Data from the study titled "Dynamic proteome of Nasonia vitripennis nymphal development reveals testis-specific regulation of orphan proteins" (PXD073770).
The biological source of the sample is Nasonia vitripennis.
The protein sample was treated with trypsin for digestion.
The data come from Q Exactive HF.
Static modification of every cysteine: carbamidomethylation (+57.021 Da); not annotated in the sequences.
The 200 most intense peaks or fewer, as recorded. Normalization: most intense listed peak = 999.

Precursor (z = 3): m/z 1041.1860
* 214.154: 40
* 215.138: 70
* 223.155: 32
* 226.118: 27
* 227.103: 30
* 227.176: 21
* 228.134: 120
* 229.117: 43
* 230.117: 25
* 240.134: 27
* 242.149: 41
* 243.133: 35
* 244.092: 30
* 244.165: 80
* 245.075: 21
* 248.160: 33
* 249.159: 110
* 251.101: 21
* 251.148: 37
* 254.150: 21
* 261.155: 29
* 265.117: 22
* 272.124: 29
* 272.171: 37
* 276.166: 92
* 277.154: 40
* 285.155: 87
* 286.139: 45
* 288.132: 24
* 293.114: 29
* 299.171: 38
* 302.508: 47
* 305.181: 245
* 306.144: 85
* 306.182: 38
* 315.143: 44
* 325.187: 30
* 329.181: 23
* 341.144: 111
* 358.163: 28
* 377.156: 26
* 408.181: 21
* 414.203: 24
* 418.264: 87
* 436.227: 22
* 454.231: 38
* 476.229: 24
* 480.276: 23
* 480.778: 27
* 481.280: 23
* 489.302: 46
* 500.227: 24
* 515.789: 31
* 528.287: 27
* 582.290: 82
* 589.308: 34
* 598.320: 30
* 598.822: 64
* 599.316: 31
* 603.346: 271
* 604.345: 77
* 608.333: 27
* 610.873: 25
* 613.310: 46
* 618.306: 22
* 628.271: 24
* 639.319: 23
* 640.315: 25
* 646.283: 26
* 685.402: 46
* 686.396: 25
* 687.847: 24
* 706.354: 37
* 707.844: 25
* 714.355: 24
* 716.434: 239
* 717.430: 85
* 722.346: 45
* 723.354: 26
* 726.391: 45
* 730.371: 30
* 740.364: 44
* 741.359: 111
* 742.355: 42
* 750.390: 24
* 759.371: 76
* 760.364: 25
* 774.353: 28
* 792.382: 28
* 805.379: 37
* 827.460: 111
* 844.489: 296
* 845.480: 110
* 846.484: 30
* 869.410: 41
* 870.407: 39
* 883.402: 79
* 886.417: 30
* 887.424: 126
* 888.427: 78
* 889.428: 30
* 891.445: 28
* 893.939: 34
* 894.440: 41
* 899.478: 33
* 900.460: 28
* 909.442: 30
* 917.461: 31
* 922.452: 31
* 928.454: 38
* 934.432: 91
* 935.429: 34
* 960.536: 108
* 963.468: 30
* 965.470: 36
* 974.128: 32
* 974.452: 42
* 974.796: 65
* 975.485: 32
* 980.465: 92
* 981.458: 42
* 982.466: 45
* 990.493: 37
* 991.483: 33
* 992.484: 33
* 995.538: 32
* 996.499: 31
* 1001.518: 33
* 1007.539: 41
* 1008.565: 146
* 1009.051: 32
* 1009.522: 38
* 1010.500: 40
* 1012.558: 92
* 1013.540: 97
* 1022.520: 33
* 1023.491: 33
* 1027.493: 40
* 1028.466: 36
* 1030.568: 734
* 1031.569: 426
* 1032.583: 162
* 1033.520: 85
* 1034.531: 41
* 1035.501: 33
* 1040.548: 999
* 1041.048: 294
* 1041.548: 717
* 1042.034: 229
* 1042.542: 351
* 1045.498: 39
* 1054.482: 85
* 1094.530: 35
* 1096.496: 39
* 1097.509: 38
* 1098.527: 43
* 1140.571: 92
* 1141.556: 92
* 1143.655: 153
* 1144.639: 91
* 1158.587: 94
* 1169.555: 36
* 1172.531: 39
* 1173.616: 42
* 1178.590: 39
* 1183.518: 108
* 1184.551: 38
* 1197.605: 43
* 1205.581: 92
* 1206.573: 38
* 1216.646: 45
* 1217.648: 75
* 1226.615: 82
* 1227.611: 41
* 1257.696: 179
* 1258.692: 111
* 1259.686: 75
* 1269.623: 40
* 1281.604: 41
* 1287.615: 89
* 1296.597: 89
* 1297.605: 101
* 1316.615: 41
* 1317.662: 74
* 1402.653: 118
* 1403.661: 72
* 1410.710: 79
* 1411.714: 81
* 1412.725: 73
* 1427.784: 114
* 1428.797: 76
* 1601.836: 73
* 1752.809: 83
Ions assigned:
y2 +TK	248.16
y3 +G	305.18
y4 +I	418.26
y5 +A	489.30
y6 +N	603.35
y7 +I	716.43
y8 +Q	844.49
y9 +W	1030.57
y9²⁺	515.79
y10 +I	1143.66
y11 +N	1257.70
y13 +GL	1427.78
b3 +GFT	306.14
b6 +PDQ	646.28
b7 +I	759.37
b8 +Q	887.42
b10 +GT	1045.50
b11 +I	1158.59
b12 +E	1287.62
b13 +D	1402.65
y8-NH3	827.46
y9-H2O	1012.56
y9-NH3	1013.54
y16-NH3²⁺	909.44
b3-H2O	288.13
b6-H2O	628.27
b7-H2O	741.36
b8-H2O	869.41
b10-H2O	1027.49
b10-NH3	1028.47
b11-H2O	1140.57
b11-NH3	1141.56
b12-H2O	1269.62
precursor-NH3³⁺	1035.50
internal-QI-CO	214.15
internal-TI	215.14
internal-LN	228.13
internal-QI	242.15
internal-IE	243.13
internal-DQ	244.09
internal-ED	245.08
internal-YE-CO	265.12
internal-GLN	285.16
internal-YE	293.11
internal-IQG	299.17
internal-WQ	315.14
internal-PDQ	341.14
internal-IED	358.16
internal-PDQI	454.23
internal-PDQIQ	582.29
y3 isotope	306.18
y6 isotope	604.35
b7-H2O isotope	742.36
b8-H2O isotope	870.41
b8 isotope	888.43
b8 2nd isotope	889.43
y9 isotope	1031.57
y11 isotope	1258.69
y11 2nd isotope	1259.69
b13 isotope	1403.66
y13 isotope	1428.80
Sequence: GFTPDQIQGTIEDYEGLNIWQINAIGTK
Confidence: 99%
Elemental formula: C140H213N35O46
Calculated mass: 3120.5404 Da
Error: -1.4 ppm
Intensity explained: 41%
Backbone bonds with an ion: 19 of 27
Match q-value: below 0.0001
Protein: DNA replication licensing factor MCM7 (100122006, A0A7M7G6Y0)
Location: 696-723
Organism: Nasonia vitripennis
Neutral mass: 3120.536 Da
Stretches of unproven order: G1-T3, P4-Q6, G9-T10, Y14-E15, G16-L17, T27-K28